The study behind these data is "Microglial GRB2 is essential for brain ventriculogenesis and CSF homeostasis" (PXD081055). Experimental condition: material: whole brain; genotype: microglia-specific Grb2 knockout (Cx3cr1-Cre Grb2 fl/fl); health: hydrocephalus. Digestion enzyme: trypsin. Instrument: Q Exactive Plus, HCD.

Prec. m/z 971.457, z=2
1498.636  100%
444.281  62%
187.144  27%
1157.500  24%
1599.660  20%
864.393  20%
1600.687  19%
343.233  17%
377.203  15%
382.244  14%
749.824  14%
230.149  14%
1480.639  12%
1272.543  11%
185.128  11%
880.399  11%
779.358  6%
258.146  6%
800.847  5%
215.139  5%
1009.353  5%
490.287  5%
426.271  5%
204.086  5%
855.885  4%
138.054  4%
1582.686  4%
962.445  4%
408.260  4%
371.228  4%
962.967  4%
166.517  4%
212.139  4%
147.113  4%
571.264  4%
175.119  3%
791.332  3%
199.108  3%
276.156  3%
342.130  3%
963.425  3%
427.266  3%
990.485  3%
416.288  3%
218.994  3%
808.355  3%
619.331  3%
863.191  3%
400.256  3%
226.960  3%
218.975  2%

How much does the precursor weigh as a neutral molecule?
Mass (neutral) 1940.899 Da, computed as (m/z − 1.00728) × 2.

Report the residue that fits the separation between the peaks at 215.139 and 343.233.
A difference of 128.094 is observed; it matches lysine (K), residue mass 128.095.

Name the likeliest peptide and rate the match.
TIKTPEDGGYTC[+57.0215]EITEK (99%)

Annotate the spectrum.
147.113 (y_1), 187.144 (a_2), 199.108 (int. TP), 212.139 (int. KT-18), 215.139 (b_2), 230.149 (int. KT), 258.146 (y_2-18), 276.156 (y_2), 342.130 (int. PED), 343.233 (b_3), 377.203 (y_3), 416.288 (a_4), 426.271 (b_4-18), 444.281 (b_4), 490.287 (y_4), 619.331 (y_5), 749.824 (y_13^2), 779.358 (y_6), 791.332 (y_14-18^2), 855.885 (y_15-17^2), 864.393 (y_15^2), 880.399 (y_7), 962.445 (prec-18^2), 1157.500 (y_10), 1272.543 (y_11), 1480.639 (y_13-18), 1498.636 (y_13)

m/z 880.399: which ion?
The peak at m/z 880.399 is the ion y_7, which here means the last 7 residues (TCEITEK), charge 1+.

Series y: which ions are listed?
y1, y2, y3, y4, y5, y6, y7, y10, y11, y13 and y15.

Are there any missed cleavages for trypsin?
Total missed: 1 (after K3).